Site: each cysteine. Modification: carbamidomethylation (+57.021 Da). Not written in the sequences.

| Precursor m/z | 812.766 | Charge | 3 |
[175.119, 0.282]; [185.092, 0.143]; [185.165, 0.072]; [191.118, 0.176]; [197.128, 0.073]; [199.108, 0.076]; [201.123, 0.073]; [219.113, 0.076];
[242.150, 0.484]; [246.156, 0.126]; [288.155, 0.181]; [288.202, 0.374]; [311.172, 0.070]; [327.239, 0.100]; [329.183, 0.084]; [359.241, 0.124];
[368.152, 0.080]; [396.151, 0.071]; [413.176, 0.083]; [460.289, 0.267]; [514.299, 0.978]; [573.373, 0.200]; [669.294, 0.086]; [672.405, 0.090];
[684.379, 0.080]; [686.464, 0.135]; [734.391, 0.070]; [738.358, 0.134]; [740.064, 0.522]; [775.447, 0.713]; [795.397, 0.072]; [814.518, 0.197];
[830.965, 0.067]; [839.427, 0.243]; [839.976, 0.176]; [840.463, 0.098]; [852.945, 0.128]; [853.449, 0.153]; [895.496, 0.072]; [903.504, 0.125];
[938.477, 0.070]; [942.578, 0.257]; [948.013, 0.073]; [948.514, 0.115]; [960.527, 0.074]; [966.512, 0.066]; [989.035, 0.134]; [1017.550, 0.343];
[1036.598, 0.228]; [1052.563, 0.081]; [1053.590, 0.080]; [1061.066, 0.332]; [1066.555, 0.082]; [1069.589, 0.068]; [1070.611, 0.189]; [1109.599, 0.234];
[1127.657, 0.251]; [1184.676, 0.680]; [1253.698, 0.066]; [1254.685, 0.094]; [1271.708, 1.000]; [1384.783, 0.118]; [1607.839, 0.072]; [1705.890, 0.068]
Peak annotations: {"y1": 175.119, "a2": 191.118, "b2": 219.113, "y2": 288.202, "internal-PSGGN": 413.176, "y4": 514.299, "y20+++": 740.064, "y13++": 775.447, "y14-NH3++": 830.965, "y15++": 903.504, "y16++": 960.527, "y17++": 989.035, "y18++": 1017.550, "y19++": 1061.066, "y20++": 1109.599}
Peptide candidates:
1) FAPSGGNQQPWAVLVVRDPELR [good]
Modifications: none | Chemical formula: C110H170N32O31 | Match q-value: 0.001 | Protein: NADH dehydrogenase (H(2)O(2) forming NADH oxidase) (NADH:oxygen oxidoreductase) (FRAAL2433, Q0RN13) | Species: Frankia alni | Neutral mass: 2435.276 Da | Stretches of unproven order: F1-A2, P10-D18, P19-E20

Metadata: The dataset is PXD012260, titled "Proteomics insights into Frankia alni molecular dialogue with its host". Sample organism: Frankia alni ACN14a. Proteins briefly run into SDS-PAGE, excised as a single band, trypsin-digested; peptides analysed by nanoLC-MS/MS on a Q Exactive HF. Conditions of this sample: strain: ACN14a. Peptides were produced with trypsin as the protease.